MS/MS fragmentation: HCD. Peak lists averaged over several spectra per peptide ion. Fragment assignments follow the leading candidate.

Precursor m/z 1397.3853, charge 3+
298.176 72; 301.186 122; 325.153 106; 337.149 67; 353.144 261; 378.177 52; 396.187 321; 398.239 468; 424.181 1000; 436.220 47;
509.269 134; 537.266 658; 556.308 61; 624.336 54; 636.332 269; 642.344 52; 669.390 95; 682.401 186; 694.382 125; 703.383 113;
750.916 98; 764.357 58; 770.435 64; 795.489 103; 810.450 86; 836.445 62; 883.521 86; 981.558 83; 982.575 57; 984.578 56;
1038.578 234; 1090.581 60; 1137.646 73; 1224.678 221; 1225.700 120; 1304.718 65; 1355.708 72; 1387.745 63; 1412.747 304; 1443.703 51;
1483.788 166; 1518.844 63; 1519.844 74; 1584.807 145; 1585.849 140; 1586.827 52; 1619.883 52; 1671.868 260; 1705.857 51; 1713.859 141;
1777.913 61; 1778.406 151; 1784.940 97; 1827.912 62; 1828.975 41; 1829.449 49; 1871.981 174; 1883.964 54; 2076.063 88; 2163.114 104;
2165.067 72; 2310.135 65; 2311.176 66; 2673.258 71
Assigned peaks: 301.186 = y3+, 325.153 = a4+, 353.144 = b4+, 396.187 = a5+, 398.239 = y4+, 424.181 = b5+, 509.269 = y5-NH3+, 537.266 = b6+, 636.332 = b7+, 642.344 = int. PTQTLT, 682.401 = y6+, 694.382 = b14-H2O++, 703.383 = b14++, 750.916 = b15-H2O++, 795.489 = y7+, 810.450 = b16++, 836.445 = y16++, 981.558 = y8+, 982.575 = y8+ isotope, 1038.578 = y9+, 1090.581 = b11+, 1137.646 = y10+, 1224.678 = y11+, 1225.700 = y11+ isotope, 1304.718 = b13+, 1355.708 = y12+, 1387.745 = b14-H2O+, 1412.747 = y13+, 1443.703 = y27++, 1483.788 = y14+, 1518.844 = b15+, 1519.844 = b15+ isotope, 1584.807 = y15+, 1619.883 = b16+, 1671.868 = y16+, 1713.859 = y32++, 1777.913 = y33++, 1778.406 = y33++ isotope, 1784.940 = y17+, 1871.981 = y18+, 1883.964 = y35++, 2076.063 = y20+, 2163.114 = y21+, 2310.135 = y22+, 2311.176 = y22+ isotope
Proposed peptide: E[Glu->pyro-Glu]SGPALVKPTQTLTLTC[Carbamidomethyl]TFSGFSLSTAGMSVGWIRQPPGK, probability 99%
Modified residues: cyclisation to pyroglutamate on E1 and carbamidomethylation on C17
Molecular formula: C187H297N49O56S2
Monoisotopic mass: 4189.1340 Da
Cleavages seen: 28 of 39